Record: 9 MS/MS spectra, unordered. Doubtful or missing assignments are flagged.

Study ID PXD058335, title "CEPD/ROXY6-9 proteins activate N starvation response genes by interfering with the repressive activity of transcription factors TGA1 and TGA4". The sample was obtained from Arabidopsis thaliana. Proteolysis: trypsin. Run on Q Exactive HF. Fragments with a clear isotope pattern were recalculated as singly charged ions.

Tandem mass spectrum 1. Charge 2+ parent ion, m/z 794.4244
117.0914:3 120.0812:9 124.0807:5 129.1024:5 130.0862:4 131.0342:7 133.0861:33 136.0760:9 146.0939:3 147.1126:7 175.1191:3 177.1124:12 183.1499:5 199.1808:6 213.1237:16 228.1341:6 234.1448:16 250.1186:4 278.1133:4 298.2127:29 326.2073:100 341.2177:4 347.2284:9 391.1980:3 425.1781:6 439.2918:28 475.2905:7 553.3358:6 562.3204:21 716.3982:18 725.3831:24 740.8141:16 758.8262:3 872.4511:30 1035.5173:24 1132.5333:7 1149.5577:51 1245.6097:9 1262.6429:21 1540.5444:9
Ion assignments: y1 +K (147.1126) | y2 +S (234.1448) | y3 +I (347.2284) | y4 +Q (475.2905) | y5 +S (562.3204) | y6 +Y (725.3831) | y7 +F (872.4511) | y8 +Y (1035.5173) | y9 +N (1149.5577) | y10 +L (1262.6429) | b2 +[Formyl]-LA (213.1237) | b3 +L (326.2073) | b4 +L (439.2918) | b5 +N (553.3358) | b6 +Y (716.3982) | y1-H2O (129.1024) | y1-NH3 (130.0862) | y9-NH3 (1132.5333) | y10-NH3 (1245.6097) | a3 (298.2127) | LN internal (228.1341) | NY-CO internal (250.1186) | NY internal (278.1133) | LLN internal (341.2177) | LNY internal (391.1980) | F immonium (120.0812) | Y immonium (136.0760)
What it could be: {"[Formyl]-LALLNYFYSQISK": "90%"}

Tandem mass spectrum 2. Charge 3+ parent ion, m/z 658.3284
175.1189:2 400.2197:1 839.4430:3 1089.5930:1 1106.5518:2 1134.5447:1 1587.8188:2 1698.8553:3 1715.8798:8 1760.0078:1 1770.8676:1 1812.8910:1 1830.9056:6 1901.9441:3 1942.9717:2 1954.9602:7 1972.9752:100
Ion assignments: nothing assigned
What it could be: no reliable match

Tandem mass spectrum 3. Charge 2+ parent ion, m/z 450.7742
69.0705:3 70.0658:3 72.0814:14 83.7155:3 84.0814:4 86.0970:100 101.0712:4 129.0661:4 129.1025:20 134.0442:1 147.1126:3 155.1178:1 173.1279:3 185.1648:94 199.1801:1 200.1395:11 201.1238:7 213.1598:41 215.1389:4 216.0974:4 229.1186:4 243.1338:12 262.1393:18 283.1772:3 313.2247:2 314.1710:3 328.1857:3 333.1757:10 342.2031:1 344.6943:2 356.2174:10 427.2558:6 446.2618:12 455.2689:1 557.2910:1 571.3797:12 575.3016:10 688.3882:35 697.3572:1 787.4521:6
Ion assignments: y1 +D (134.0442) | y2 +K (262.1393) | y3 +A (333.1757) | y4 +L (446.2618) | y5 +E (575.3016) | y6 +L (688.3882) | y6++ (344.6943) | y7 +V (787.4521) | b2 +IV (213.1598) | y5-H2O (557.2910) | a2 (185.1648) | AK internal (200.1395) | LE-CO internal (215.1389) | LE internal (243.1338) | LAK internal (313.2247) | ELA internal (314.1710) | VLE internal (342.2031) | LEL internal (356.2174) | LELA internal (427.2558) | V immonium (72.0814) | K-NH3 immonium (84.0814) | L/I immonium (86.0970)
What it could be: {"IVLELAKD": "99%"}

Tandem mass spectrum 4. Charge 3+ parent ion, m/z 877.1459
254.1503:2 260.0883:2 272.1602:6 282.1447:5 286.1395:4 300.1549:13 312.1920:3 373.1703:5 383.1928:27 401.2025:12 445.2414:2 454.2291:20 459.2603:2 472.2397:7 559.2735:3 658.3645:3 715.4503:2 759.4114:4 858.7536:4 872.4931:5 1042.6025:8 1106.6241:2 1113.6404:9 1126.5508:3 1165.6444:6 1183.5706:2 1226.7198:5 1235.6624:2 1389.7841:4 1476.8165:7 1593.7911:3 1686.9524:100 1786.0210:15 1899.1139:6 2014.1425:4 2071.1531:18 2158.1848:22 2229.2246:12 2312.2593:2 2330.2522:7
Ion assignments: y4 (445.2414) | y6 +GR (658.3645) | y7 +T (759.4114) | y8 +L (872.4931) | y10 +GL (1042.6025) | y11 +A (1113.6404) | y12 +I (1226.7198) | y13 +Y (1389.7841) | y14 +S (1476.8165) | y16 +PL (1686.9524) | y17 +V (1786.0210) | y18 +L (1899.1139) | y19 +D (2014.1425) | y20 +G (2071.1531) | y21 +S (2158.1848) | y22 +A (2229.2246) | y23 +T (2330.2522) | y23++ (1165.6444) | b3 +[Formyl]-GTI (300.1549) | b4 +T (401.2025) | b5 +A (472.2397) | b6 +S (559.2735) | y23-H2O (2312.2593) | b3-H2O (282.1447) | b4-H2O (383.1928) | b5-H2O (454.2291) | a3 (272.1602) | SGD internal (260.0883) | GDL internal (286.1395) | SGDL internal (373.1703)
What it could be: {"[Formyl]-GTITASGDLVPLSYIAGLLTGRPNSK": "70%", "GT[Formyl]ITASGDLVPLSYIAGLLTGRPNSK": "15%"}

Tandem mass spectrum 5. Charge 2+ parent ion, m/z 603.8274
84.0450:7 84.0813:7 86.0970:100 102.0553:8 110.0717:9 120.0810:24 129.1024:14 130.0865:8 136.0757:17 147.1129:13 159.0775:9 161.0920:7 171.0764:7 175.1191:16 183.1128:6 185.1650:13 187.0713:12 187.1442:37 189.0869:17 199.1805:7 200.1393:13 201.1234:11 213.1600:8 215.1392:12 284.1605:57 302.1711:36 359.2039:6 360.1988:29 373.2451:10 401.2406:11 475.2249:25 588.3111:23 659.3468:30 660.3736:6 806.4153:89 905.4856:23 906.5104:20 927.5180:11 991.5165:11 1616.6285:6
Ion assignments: y1 +R (175.1191) | y3 +GQ (360.1988) | y4 +N[Deamidated] (475.2249) | y5 +I (588.3111) | y6 +A (659.3468) | y7 +F (806.4153) | y8 +V (905.4856) | b2 +TS (189.0869) | b3 +L (302.1711) | b4 +V (401.2406) | b2-H2O (171.0764) | b3-H2O (284.1605) | a2 (161.0920) | a4 (373.2451) | SL-H2O internal (183.1128) | LV-CO internal (185.1650) | SL internal (201.1234) | LV internal (213.1600) | Q-NH3 immonium (84.0450) | L/I immonium (86.0970) | F immonium (120.0810)
What it could be: {"TSLVFAIN[Deamidated]GQR": "99%"}

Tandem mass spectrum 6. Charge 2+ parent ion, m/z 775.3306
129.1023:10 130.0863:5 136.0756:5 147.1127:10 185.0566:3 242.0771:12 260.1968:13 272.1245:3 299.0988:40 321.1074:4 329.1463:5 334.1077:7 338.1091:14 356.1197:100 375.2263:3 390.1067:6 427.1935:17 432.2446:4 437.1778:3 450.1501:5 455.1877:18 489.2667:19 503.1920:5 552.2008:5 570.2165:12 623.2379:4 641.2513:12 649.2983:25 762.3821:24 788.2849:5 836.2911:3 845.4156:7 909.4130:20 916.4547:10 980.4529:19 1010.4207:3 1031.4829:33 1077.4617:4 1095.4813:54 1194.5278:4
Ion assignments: y1 +K (147.1127) | y2 +I (260.1968) | y3 +D (375.2263) | y4 +G (432.2446) | y5 +G (489.2667) | y6 +C[Carbamidomethyl] (649.2983) | y7 +L (762.3821) | y8 +M[Oxidation] (909.4130) | y9 +A (980.4529) | y10 +D (1095.4813) | b2 +SN[Ammonia-loss] (185.0566) | b3 +G (242.0771) | b4 +G (299.0988) | b5 +G (356.1197) | b6 +V (455.1877) | b7 +D (570.2165) | b8 +A (641.2513) | b9 +M[Oxidation] (788.2849) | y1-H2O (129.1023) | y1-NH3 (130.0863) | y8-CH4SO (845.4156) | y9-CH4SO (916.4547) | y10-CH4SO (1031.4829) | y10-H2O (1077.4617) | b5-H2O (338.1091) | b6-H2O (437.1778) | b7-H2O (552.2008) | b8-H2O (623.2379) | a6 (427.1935) | GVD internal (272.1245) | GGVD internal (329.1463) | DAM[Oxidation] internal (334.1077) | C[Carbamidomethyl]GGD internal (390.1067)
What it could be: {"SN[Ammonia-loss]GGGVDAM[Oxidation]LC[Carbamidomethyl]GGDIK": "40%"}

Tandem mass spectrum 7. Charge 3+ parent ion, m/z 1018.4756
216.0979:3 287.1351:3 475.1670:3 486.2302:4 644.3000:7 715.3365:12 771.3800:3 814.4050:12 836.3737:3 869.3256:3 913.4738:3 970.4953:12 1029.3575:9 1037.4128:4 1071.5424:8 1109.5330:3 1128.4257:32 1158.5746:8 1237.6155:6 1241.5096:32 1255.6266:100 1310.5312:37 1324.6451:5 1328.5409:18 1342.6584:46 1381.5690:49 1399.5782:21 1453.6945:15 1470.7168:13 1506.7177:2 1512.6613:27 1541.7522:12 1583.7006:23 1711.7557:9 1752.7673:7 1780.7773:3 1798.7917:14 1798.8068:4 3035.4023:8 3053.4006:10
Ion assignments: y4 (486.2302) | y6 +SA (644.3000) | y7 +A (715.3365) | y8 +V (814.4050) | y9 +V (913.4738) | y10 +G (970.4953) | y11 +T (1071.5424) | y12 +S (1158.5746) | y13 +P (1255.6266) | y14 +S (1342.6584) | y15 +Q (1470.7168) | y16 +A (1541.7522) | y16++ (771.3800) | b4 (475.1670) | b8 (869.3256) | b9 +C[Carbamidomethyl] (1029.3575) | b10 +V (1128.4257) | b11 +I (1241.5096) | b12 +S (1328.5409) | b13 +A (1399.5782) | b14 +L (1512.6613) | b15 +A (1583.7006) | b16 +Q (1711.7557) | b17 +S (1798.7917) | y13-H2O (1237.6155) | y14-H2O (1324.6451) | y15-NH3 (1453.6945) | b12-H2O (1310.5312) | b13-H2O (1381.5690) | b17-H2O (1780.7773) | precursor (3053.4006) | QS internal (216.0979) | AQS internal (287.1351)
What it could be: {"C[Pyro-carbamidomethyl]MTVAGHEC[Carbamidomethyl]VISALAQSPSTGVVASASHDK": "65%"}

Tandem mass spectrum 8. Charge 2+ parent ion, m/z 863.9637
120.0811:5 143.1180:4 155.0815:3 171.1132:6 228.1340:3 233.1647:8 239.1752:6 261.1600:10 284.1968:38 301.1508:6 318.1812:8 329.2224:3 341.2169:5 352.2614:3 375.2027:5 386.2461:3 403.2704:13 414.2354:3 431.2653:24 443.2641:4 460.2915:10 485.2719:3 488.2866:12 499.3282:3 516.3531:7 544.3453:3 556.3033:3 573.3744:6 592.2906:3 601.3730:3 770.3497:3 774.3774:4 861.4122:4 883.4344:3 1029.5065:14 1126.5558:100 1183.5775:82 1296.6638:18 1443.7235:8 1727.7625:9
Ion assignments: y3 +GD[Dehydrated]K (301.1508) | y4 +L (414.2354) | y5 +A (485.2719) | y6 +A (556.3033) | y8 +SM (774.3774) | y9 +S (861.4122) | y11 +PA (1029.5065) | y12 +P (1126.5558) | y13 +G (1183.5775) | y13++ (592.2906) | y14 +L (1296.6638) | y15 +F (1443.7235) | b2 +GI (171.1132) | b3 +I (284.1968) | b4 +F (431.2653) | b5 +L (544.3453) | b6 +G (601.3730) | a2 (143.1180) | a4 (403.2704) | a5 (516.3531) | a6 (573.3744) | GP internal (155.0815) | IF-CO internal (233.1647) | IF internal (261.1600) | FLG internal (318.1812) | F immonium (120.0811)
What it could be: {"GIIFLGPPASSMAALGD[Dehydrated]K": "85%"}

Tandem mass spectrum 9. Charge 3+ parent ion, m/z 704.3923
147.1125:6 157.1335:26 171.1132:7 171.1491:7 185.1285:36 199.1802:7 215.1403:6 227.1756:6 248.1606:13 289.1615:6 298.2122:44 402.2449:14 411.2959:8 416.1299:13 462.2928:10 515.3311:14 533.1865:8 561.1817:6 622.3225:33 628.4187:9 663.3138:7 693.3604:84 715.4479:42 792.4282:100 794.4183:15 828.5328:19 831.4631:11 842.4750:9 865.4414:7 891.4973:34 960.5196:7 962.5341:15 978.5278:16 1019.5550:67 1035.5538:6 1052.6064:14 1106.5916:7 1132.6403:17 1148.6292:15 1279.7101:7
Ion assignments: y1 +K (147.1125) | y2 +T (248.1606) | y4 +TL (462.2928) | y5 +C[Carbamidomethyl] (622.3225) | y6 +A (693.3604) | y7 +V (792.4282) | y8 +V (891.4973) | y9 +A (962.5341) | y10 +G (1019.5550) | y11 +L (1132.6403) | y12 +F (1279.7101) | b2 +AL (185.1285) | b3 +L (298.2122) | b4 +L (411.2959) | b8 (831.4631) | b9 +F (978.5278) | b11 +LG (1148.6292) | b9-H2O (960.5196) | a2 (157.1335) | LG internal (171.1132) | LL-CO internal (199.1802) | LT internal (215.1403) | LL internal (227.1756)
What it could be: {"ALLLTGDFFLGAVVAC[Carbamidomethyl]TLTK isolated at M+1": "99%"}